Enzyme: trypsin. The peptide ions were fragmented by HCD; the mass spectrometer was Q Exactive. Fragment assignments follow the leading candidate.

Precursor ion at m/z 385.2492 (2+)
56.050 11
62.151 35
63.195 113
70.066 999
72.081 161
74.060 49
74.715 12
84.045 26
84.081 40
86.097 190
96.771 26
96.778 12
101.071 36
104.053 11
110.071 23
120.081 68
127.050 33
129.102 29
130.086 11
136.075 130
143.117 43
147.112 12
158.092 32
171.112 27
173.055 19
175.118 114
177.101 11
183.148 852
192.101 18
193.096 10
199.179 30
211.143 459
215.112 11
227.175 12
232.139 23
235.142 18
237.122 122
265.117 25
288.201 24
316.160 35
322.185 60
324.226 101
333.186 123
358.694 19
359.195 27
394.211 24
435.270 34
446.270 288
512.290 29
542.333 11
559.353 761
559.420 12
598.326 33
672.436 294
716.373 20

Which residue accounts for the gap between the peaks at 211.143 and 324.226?
Observed difference: 113.083. Matching residue: leucine or isoleucine (L/I). Residue mass: 113.084.

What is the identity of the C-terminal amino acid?
It is arginine (R).

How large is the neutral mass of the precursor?
768.484 Da, where the mass equals 2 times (m/z − 1.00728).

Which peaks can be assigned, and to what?
y1+ 175.118 | y2+ 232.139 | y3+ 333.186 | y4+ 446.270 | y5+ 559.353 | y6+ 672.436 | b2+ 211.143 | b3+ 324.226 | y1-NH3+ 158.092 | y2-NH3+ 215.112 | y3-NH3+ 316.160 | a2+ 183.148 | internal LL-CO 199.179 | internal LL 227.175 | immonium P 70.066 | immonium T 74.060 | immonium L/I 86.097

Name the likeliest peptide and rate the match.
PLLLTGR, high